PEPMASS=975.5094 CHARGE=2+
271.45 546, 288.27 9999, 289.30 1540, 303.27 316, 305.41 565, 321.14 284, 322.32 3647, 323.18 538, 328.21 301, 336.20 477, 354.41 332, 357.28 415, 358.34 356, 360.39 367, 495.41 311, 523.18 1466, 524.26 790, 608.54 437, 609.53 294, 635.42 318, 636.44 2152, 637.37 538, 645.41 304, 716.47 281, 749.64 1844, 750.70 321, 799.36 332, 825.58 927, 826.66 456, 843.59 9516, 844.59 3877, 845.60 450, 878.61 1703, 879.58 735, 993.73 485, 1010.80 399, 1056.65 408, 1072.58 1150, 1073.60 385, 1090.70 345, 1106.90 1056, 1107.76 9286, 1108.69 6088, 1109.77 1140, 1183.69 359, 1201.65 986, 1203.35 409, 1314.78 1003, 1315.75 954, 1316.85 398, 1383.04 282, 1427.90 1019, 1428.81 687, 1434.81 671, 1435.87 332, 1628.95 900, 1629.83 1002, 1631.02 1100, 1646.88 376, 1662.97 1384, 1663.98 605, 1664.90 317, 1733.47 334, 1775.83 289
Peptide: (itraq8)-W(diox)ILENDPTELDLR (strong, 90%)
Mods: an iTRAQ 8-plex tag on the N-terminus and dioxidation on W1 | Formula: C79[13C]7H136N21[15N]O29 | Theoretical neutral mass: 1949.0049 Da | Mass error: -0.3 ppm | Explained intensity: 72% | Backbone bonds with an ion: 8 of 12
Matched peaks: y2 (288.27); y5 (645.41); y7 (843.59); y9 (1072.58); y10 (1201.65); y11 (1314.78); y12 (1427.90); b2 (636.44); b3 (749.64); b4 (878.61); b6 (1107.76); b9 (1434.81); b11 (1662.97); y7-18 (825.58); y10-18 (1183.69); b6-17 (1090.70); a1 (495.41); a2 (608.54); b2 isotope (637.37); b3 isotope (750.70); y7-18 isotope (826.66); y7 isotope (844.59); b4 isotope (879.58); y9 isotope (1073.60); b6 isotope (1108.69); y11 isotope (1315.75); y12 isotope (1428.81); b9 isotope (1435.87); b11 isotope (1663.98)

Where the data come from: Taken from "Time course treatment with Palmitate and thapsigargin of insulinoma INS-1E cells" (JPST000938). Derived from Rattus rattus. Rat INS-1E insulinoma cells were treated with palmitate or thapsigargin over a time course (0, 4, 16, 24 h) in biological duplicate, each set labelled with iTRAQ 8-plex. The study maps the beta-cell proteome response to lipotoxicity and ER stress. Proteins were cut into peptides with trypsin. The mass spectrometer used was LTQ Orbitrap Velos, with CID as the fragmentation method. The fragment scans are low resolution (about ±0.5 m/z).